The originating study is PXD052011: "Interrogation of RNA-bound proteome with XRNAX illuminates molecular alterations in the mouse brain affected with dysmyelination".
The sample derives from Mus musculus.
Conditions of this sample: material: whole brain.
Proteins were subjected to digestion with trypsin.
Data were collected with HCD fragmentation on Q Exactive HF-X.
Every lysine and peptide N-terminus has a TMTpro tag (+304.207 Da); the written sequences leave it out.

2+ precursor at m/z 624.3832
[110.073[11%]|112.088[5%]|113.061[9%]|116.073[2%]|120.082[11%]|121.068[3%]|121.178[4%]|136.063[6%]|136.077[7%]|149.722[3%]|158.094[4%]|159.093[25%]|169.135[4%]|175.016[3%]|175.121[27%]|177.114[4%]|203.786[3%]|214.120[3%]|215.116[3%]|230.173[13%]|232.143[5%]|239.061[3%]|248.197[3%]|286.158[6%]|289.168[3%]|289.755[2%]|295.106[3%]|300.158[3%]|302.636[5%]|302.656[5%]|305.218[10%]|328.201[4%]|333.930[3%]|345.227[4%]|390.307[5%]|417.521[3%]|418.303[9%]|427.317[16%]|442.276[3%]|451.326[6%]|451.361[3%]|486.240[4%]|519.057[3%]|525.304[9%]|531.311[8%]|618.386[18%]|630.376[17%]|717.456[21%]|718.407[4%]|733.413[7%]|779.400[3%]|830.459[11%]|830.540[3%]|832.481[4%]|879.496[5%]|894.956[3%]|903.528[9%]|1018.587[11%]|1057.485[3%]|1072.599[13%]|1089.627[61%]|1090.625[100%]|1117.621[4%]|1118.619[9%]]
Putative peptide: IAEVWIGR
Conf.: confident, 99%
Modifications: only the fixed ones; Precursor mass error: +12.8 ppm; Cleavages seen: 6 of 7; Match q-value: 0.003; Protein match: Purine-rich element-binding protein gamma (Purg, Q8R4E6); Residues: 90-97; Protein's organism: Mus musculus; Observed mass: 1246.752 Da
Annotation:
112.088  immonium R-NH3
158.094  y1-NH3
159.093  immonium W
175.121  y1
215.116  y2-NH3
232.143  y2
300.158  int AEV
305.218  cleaved tag
328.201  y3-NH3
345.227  y3
390.307  a1
418.303  b1
486.240  int AEVW
531.311  y4
618.386  b3
630.376  y5
717.456  b4
830.459  y7
903.528  b5